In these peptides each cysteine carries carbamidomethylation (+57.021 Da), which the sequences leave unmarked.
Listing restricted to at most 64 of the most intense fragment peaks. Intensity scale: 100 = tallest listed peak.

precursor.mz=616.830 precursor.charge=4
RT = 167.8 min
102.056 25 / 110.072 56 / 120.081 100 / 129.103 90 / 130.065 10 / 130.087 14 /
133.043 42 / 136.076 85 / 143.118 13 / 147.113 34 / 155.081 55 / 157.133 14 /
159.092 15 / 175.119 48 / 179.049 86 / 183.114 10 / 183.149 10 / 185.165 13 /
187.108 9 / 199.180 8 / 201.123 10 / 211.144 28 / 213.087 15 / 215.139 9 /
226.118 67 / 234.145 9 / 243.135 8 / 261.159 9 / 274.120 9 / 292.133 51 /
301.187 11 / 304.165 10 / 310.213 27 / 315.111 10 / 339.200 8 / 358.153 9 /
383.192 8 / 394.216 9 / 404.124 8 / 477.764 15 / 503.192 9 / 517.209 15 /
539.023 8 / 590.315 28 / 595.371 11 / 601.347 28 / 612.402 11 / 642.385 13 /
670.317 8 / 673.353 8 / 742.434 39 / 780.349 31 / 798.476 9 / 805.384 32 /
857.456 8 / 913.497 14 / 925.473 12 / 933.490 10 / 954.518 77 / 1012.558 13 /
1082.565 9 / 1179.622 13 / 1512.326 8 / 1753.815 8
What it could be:
1. KGTVLLADN(+0.98)VICPGAPDFLAHVR	high
PTMs: deamidation on N9 | Molecular formula: C110H178N30O32S | Intensity explained: 39% | Bonds covered: 11 of 22 | Species: Homo sapiens
Assigned peaks:
102.056 25 none / 110.072 56 immonium H / 120.081 100 immonium F / 129.103 90 none / 130.065 10 none / 130.087 14 none /
133.043 42 immonium C(cam) / 136.076 85 none / 143.118 13 none / 147.113 34 none / 155.081 55 none / 157.133 14 none /
159.092 15 none / 175.119 48 y1 / 179.049 86 none / 183.114 10 none / 183.149 10 none / 185.165 13 none /
187.108 9 none / 199.180 8 none / 201.123 10 none / 211.144 28 none / 213.087 15 none / 215.139 9 none /
226.118 67 int. PGA / 234.145 9 none / 243.135 8 none / 261.159 9 none / 274.120 9 none / 292.133 51 none /
301.187 11 none / 304.165 10 none / 310.213 27 none / 315.111 10 int. CPG / 339.200 8 none / 358.153 9 none /
383.192 8 none / 394.216 9 y3-NH3 / 404.124 8 none / 477.764 15 y8++ / 503.192 9 none / 517.209 15 none /
539.023 8 none / 590.315 28 y11++ / 595.371 11 y5 / 601.347 28 none / 612.402 11 b6 / 642.385 13 none /
670.317 8 none / 673.353 8 none / 742.434 39 y6 / 780.349 31 none / 798.476 9 b8 / 805.384 32 none /
857.456 8 y7 / 913.497 14 b9 / 925.473 12 none / 933.490 10 none / 954.518 77 y8 / 1012.558 13 b10 /
1082.565 9 y10 / 1179.622 13 y11 / 1512.326 8 none / 1753.815 8 none

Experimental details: The specimen is from Homo sapiens. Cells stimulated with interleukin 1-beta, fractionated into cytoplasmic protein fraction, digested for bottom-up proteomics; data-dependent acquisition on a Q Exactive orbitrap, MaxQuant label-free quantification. The protease used was trypsin. Which fragmentation method? HCD.